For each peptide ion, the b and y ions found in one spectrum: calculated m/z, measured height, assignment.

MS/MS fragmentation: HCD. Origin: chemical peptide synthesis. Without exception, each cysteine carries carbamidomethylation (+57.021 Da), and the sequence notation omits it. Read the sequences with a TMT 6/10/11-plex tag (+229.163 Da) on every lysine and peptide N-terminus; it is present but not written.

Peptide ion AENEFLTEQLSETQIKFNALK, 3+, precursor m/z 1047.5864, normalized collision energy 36
[
301.207(12%) <b_1>
376.276(100%) <y_1>
430.250(21%) <b_2>
489.360(25%) <y_2>
544.293(8%) <b_3>
560.397(12%) <y_3>
589.887(8%) <y_6++>
646.429(12%) <y_7++>
673.335(42%) <b_4>
674.440(17%) <y_4>
710.458(8%) <y_8++>
760.982(17%) <y_9++>
820.404(46%) <b_5>
821.508(33%) <y_5>
825.503(12%) <y_10++>
869.019(17%) <y_11++>
933.488(50%) <b_6>
989.591(17%) <y_13++>
1034.536(25%) <b_7>
1054.112(8%) <y_14++>
1104.636(17%) <y_15++>
1160.625(17%) <b_16++>
1163.578(25%) <b_8>
1178.766(21%) <y_6>
1234.160(8%) <b_17++>
1234.712(21%) <y_17++>
1291.637(29%) <b_9>
1326.700(12%) <b_19++>
1404.721(8%) <b_10>
]

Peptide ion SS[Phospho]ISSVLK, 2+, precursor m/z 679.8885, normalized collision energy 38
[
317.202(48%) <b_1>
376.276(100%) <y_1>
484.201(9%) <b_2>
489.360(56%) <y_2>
588.428(17%) <y_3>
675.460(22%) <y_4>
762.492(39%) <y_5>
875.576(19%) <y_6>
983.501(2%) <b_7>
]

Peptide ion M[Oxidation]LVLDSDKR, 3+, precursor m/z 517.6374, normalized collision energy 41
[
175.119(14%) <y_1>
266.692(100%) <y_2++>
324.206(2%) <y_3++>
367.722(28%) <y_4++>
377.206(3%) <b_1>
425.235(1%) <y_5++>
481.777(1%) <y_6++>
490.290(5%) <b_2>
531.311(3%) <y_7++>
532.377(5%) <y_2>
587.853(4%) <y_8++>
589.358(2%) <b_3>
734.436(2%) <y_4>
849.463(2%) <y_5>
962.547(3%) <y_6>
1061.615(1%) <y_7>
]

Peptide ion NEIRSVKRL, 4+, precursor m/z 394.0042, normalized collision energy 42
[
132.102(5%) <y_1>
288.203(3%) <y_2>
323.234(3%) <y_3++>
329.892(49%) <y_6+++>
344.213(93%) <b_1>
367.587(12%) <y_7+++>
371.724(12%) <b_4++>
372.768(4%) <y_4++>
410.601(3%) <y_8+++>
415.240(7%) <b_5++>
416.284(28%) <y_5++>
429.271(37%) <b_7+++>
473.256(100%) <b_2>
586.340(10%) <b_3>
]

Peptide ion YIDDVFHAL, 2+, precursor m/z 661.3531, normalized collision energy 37
[
132.102(2%) <y_1>
203.139(4%) <y_2>
340.198(33%) <y_3>
393.234(15%) <b_1>
487.266(3%) <y_4>
506.318(9%) <b_2>
560.287(15%) <b_7++>
586.335(1%) <y_5>
595.806(4%) <b_8++>
621.345(18%) <b_3>
736.371(100%) <b_4>
835.440(74%) <b_5>
982.508(74%) <b_6>
]

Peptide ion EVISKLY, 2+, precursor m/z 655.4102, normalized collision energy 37
[
359.213(100%) <b_1>
458.281(80%) <b_2>
508.331(78%) <b_5++>
564.873(72%) <b_6++>
571.365(62%) <b_3>
652.423(20%) <y_3>
658.397(26%) <b_4>
739.455(55%) <y_4>
852.539(43%) <y_5>
951.608(39%) <y_6>
]

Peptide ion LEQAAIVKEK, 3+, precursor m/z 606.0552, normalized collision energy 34
[
343.254(70%) <b_1>
376.276(91%) <y_1>
431.792(17%) <y_3++>
472.297(68%) <b_2>
481.326(30%) <y_4++>
505.318(56%) <y_2>
537.868(20%) <y_5++>
573.387(27%) <y_6++>
600.355(67%) <b_3>
608.905(32%) <y_7++>
656.424(28%) <b_8++>
671.393(60%) <b_4>
672.934(35%) <y_8++>
720.945(16%) <b_9++>
737.456(66%) <y_9++>
742.430(100%) <b_5>
855.514(59%) <b_6>
862.576(38%) <y_3>
954.582(37%) <b_7>
961.645(36%) <y_4>
1074.729(24%) <y_5>
1145.766(21%) <y_6>
1216.803(15%) <y_7>
]

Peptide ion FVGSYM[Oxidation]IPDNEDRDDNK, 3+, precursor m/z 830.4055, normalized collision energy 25
[
438.740(50%) <y_5++>
490.319(50%) <y_2>
617.797(100%) <y_8++>
1000.449(25%) <b_15++>
1255.623(25%) <b_9>
]